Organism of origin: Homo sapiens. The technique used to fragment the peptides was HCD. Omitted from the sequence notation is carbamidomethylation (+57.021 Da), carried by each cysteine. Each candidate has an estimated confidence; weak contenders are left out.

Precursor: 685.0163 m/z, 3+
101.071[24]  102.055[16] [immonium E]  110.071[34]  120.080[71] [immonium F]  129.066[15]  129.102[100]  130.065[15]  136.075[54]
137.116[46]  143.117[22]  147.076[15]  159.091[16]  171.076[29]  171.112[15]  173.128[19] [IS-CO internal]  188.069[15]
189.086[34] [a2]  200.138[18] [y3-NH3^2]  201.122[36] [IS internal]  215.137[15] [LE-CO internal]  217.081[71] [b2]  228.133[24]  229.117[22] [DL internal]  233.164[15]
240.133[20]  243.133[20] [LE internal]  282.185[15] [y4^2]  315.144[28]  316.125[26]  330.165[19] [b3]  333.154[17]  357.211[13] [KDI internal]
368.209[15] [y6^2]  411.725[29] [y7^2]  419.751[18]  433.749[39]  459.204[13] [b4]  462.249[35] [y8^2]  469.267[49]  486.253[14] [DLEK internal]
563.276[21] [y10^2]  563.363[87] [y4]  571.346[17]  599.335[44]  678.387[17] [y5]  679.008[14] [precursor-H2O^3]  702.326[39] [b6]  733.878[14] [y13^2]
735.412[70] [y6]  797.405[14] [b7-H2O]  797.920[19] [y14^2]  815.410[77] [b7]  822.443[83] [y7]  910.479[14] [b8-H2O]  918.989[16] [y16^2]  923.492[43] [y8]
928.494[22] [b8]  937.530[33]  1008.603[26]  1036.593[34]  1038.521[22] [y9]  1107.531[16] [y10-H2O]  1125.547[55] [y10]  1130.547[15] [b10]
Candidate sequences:
1) TDLEKDIISDTSGDFRKL [confident]
Monoisotopic mass: 2052.0375 Da; Mass error: -5.1 ppm; Cleavages seen: 13 of 17; Observed mass: 2052.027 Da; Order not fixed by the main ion series: T1-D2, F15-L18